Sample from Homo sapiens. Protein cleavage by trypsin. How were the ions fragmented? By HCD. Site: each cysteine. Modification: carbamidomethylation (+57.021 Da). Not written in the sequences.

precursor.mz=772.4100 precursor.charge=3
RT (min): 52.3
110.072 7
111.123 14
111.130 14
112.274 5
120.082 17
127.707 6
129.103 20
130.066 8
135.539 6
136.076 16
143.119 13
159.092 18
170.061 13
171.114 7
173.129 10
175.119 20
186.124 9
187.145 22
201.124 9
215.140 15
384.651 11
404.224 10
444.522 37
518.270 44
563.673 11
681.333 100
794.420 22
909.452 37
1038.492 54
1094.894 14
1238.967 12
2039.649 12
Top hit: GKN(+0.98)VVHQLSVTLEDLYNGATR (40%); else GKNVVHQ(+0.98)LSVTLEDLYNGATR (30%); else GKNVVHQLSVTLEDLYNGATR selected as M+1 (20%)
Protein match: DnaJ homolog subfamily A member 1 (DNAJA1, P31689); Precursor neutral mass: 2314.208 Da
Ions assigned (top candidate):
- 175.12: y1
- 404.22: y4
- 518.27: y5
- 681.33: y6
- 794.42: y7
- 909.45: y8
- 1038.49: y9
- 186.12: b2
- 173.13: LS-CO internal
- 187.15: TL-CO internal
- 201.12: LS internal
- 215.14: TL internal
- 110.07: imm(H)
- 136.08: imm(Y)